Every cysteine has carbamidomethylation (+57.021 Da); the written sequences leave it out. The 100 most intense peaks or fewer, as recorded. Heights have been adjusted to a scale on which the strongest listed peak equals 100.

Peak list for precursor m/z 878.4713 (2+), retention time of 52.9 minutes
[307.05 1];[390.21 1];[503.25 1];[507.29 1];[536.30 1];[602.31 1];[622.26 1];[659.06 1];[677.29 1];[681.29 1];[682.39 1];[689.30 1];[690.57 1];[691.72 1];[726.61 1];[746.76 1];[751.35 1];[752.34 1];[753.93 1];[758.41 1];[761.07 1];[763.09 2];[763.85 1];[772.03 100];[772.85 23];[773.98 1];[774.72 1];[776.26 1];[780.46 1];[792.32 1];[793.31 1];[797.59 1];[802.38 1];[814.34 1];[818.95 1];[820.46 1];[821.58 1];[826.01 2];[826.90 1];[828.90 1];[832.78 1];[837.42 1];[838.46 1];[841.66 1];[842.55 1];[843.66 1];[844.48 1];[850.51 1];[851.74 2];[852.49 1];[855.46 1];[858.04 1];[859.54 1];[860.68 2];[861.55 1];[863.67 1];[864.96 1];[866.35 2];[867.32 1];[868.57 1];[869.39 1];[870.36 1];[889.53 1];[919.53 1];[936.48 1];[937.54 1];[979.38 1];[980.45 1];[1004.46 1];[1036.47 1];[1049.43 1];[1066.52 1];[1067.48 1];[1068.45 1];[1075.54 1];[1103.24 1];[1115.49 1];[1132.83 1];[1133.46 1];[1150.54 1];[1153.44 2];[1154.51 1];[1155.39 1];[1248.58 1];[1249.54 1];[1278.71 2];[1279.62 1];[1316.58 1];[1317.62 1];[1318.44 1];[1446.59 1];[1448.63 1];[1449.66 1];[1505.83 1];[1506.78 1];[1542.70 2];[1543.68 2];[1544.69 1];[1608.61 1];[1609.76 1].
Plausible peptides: {"IHNIGATLVGVDTFGNK": "tentative"}
Explained peaks: no assignments

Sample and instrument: The digestion used trypsin. For these spectra the fragmentation method was CID. Low-resolution MS/MS; allow 0.5 m/z on fragment masses.